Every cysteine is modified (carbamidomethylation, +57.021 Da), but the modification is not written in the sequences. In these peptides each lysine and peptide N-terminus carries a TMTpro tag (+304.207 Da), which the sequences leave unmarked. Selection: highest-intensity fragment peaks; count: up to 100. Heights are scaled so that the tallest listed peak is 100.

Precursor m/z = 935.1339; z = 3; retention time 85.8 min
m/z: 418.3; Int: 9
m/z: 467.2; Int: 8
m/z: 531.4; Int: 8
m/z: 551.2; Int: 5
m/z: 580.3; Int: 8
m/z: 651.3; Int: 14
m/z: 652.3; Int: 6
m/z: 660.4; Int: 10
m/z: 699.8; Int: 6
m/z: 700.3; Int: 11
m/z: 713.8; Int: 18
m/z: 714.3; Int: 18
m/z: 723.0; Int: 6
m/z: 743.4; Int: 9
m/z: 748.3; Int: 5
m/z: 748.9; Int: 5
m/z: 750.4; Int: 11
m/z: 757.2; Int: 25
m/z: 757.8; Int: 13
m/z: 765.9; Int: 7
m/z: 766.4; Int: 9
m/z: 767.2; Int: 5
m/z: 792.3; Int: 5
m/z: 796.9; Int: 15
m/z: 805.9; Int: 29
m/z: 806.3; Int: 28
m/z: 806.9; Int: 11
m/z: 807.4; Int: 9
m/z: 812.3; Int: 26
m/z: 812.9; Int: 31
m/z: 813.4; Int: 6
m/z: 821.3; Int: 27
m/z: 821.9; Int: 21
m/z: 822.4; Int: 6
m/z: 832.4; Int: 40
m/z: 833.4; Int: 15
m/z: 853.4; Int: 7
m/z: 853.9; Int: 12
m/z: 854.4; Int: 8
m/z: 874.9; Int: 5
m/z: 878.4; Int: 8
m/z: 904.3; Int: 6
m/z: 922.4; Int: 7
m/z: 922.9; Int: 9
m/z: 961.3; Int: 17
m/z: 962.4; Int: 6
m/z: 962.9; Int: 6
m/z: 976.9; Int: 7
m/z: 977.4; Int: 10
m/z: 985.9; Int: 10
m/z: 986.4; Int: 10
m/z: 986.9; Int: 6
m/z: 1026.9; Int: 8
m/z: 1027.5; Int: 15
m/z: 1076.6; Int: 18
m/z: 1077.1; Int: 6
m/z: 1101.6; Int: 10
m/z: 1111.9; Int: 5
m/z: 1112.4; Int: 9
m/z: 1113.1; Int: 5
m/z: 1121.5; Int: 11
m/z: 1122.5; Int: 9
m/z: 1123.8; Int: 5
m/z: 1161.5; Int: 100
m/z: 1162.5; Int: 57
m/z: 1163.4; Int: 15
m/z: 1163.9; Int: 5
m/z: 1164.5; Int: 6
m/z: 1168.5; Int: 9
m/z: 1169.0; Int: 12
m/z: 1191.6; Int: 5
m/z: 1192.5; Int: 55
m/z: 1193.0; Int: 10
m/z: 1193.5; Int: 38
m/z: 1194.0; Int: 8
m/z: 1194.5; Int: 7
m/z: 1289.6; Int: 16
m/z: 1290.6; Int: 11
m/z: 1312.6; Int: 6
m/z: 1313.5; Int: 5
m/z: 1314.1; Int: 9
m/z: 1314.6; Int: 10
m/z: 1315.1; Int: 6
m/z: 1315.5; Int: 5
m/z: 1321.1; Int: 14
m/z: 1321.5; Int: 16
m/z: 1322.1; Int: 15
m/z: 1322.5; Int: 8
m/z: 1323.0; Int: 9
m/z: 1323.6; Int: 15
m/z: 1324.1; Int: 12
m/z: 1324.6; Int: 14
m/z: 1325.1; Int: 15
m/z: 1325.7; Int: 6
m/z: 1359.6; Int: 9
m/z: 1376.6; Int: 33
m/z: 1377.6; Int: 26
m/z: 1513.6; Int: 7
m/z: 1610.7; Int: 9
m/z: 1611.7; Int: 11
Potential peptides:
1. LLEGDECAPHSQPWQVALYER as its M+1 isotope [0.35]
2. LLEGDECAPHSQ(deam)PWQVALYER [0.30]
3. LLEGDECAPHSQPWQ(deam)VALYER [0.20]
Organism: Macaca mulatta
Observed mass: 2802.380 Da (M+1 peak)
Marked peaks (best match):
467.2  y3
580.3  y4
651.3  y5
750.4  y6
878.4  y7
1161.5  y9
1376.6  y11
1610.7  y13
805.9  y13^2
985.9  y16^2
1193.0  y20^2
418.3  b1
531.4  b2
660.4  b3
832.4  b5
961.3  b6
1121.5  b7
1192.5  b8
714.3  b10^2
821.3  b12^2
962.9  b14^2
1026.9  b15^2
1076.6  b16^2
1168.5  b18^2
1314.6  b20^2
1359.6  y11-NH3
796.9  y13-H2O^2
976.9  y16-H2O^2
812.3  b12-H2O^2
757.2  y12^2 or b11^2
1289.6  b9 or y10
652.3  y5 iso1
833.4  b5 iso1
962.4  b6 iso1
1122.5  b7 iso1
1162.5  y9 iso1
1377.6  y11 iso1
1611.7  y13 iso1

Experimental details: The biological source of the sample is Macaca mulatta. Sample conditions: run type: fraction series; material: seminal fluid; mixed conditions: pre-THC, moderate THC, heavy THC and post-discontinuation samples plus pooled reference. Peptides were generated by digestion with trypsin. Instrument | Orbitrap Fusion. Expect fragment mass errors of up to 0.5 m/z.